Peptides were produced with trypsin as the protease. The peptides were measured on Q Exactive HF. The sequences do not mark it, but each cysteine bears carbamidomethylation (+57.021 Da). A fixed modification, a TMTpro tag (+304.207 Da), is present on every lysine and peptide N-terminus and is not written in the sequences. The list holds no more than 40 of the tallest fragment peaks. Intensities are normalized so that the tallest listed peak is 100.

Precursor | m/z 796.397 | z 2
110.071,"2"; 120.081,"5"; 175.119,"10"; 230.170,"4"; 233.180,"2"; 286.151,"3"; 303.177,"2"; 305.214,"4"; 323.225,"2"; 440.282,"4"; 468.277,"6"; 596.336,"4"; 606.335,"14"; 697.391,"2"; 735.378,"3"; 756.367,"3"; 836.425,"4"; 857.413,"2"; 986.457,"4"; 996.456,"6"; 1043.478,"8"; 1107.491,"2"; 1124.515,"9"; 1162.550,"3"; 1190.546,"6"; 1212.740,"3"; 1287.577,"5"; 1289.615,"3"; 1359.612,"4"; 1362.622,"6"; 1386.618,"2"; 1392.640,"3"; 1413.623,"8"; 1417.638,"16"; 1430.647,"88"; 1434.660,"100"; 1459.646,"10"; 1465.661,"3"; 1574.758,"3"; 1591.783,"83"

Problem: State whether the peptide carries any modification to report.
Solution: No, none.

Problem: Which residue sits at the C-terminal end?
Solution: R (arginine).

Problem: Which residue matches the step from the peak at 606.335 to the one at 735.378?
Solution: Observed difference: 129.043. Matching residue: glutamate (E). Residue mass: 129.043.

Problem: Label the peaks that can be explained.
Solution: 1591.783 (precursor) | 606.335 (y5) | 175.119 (y1) | 1124.515 (y9) | 1043.478 (b6) | 1190.546 (b7) | 468.277 (b1) | 996.456 (y8) | 120.081 (immonium F) | 305.214 (intact tag) | 836.425 (y7) | 986.457 (b5) | 440.282 (a1) | 596.336 (b2) | 1289.615 (b8) | 1162.550 (a7) | 756.367 (b3) | 286.151 (y2-17) | 735.378 (y6) | 1107.491 (y9-17) | 857.413 (b4) | 303.177 (y2)

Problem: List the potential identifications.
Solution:
* YQCTEGFVQR	almost certain, 99%

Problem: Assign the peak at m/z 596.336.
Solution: What appears at m/z 596.336 is b2, namely the first 2 residues (YQ), charge 1+.